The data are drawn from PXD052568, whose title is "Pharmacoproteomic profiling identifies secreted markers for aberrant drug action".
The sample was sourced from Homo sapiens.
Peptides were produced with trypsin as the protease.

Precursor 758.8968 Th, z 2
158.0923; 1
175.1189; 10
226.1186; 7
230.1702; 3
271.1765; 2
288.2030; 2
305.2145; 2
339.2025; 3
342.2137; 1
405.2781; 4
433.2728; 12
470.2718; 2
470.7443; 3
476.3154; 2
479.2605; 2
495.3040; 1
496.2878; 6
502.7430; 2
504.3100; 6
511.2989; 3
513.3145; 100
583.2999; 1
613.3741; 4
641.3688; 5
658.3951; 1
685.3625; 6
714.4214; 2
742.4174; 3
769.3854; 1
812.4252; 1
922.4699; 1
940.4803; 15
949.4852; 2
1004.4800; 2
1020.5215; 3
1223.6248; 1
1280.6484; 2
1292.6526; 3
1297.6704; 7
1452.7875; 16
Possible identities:
1. [TMTpro]-QAHTM[Oxidation]DPQLR [confident, 99%]
Mods: a TMTpro tag on the N-terminus and oxidation on M5; Elemental formula: C57[13C]7H106N18[15N]2O20S; Monoisotopic mass: 1515.7789 Da; Explained intensity: 78%; Protein: Fatty acid synthase (FASN, P49327); Residues: 71-80; Precursor neutral mass: 1515.779 Da
Fragment ions: 158.0923 y1-NH3; 175.1189 y1; 226.1186 int. PQ; 271.1765 y2-NH3; 288.2030 y2; 305.2145 intact tag; 339.2025 int. PQL; 405.2781 a1; 433.2728 b1; 476.3154 a2; 495.3040 y4-H2O; 496.2878 y4-NH3; 502.7430 b6++; 504.3100 b2; 513.3145 y4; 613.3741 a3; 641.3688 b3; 714.4214 a4; 742.4174 b4; 812.4252 y7-CH4SO; 940.4803 b6-CH4SO; 949.4852 y8-CH4SO; 1004.4800 b6; 1020.5215 y9-CH4SO